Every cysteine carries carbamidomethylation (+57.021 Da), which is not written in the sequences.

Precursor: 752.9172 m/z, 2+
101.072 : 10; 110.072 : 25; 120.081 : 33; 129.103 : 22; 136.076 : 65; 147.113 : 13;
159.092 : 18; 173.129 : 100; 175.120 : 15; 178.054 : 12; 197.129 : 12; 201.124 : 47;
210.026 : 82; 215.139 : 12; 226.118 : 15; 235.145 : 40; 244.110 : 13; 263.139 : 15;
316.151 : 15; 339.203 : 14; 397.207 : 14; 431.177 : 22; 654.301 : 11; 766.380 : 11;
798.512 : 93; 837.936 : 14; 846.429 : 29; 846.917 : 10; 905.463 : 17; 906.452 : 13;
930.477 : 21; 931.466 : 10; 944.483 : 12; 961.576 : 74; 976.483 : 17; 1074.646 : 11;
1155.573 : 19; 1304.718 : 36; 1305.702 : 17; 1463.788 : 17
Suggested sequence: TVDDIYPLQTIVK
Assignment confidence: very strong, 99%
Elemental formula: C69H113N15O22 | Calculated mass: 1503.8185 Da | Matched intensity: 52% | Species: Acanthamoeba castellanii | Neutral mass: 1503.820 Da | Order taken from the database: T1-V2, P7-V12
What each peak is: 173.129 = a2, 798.512 = y7, 961.576 = y8, 136.076 = imm. Y, 201.124 = b2, 1304.718 = y11, 431.177 = b4, 129.103 = y1-H2O, 316.151 = b3, 339.203 = int(PLQ), 147.113 = y1, 215.139 = int(TI), 197.129 = int(TI-H2O), 1074.646 = y9, 101.072 = imm. Q

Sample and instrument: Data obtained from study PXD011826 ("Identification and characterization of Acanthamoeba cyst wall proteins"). In terms of species, the sample is from Acanthamoeba castellanii str. Neff. The sample: strain: Neff; material: purified mature cyst walls. Protein digestion was performed with trypsin.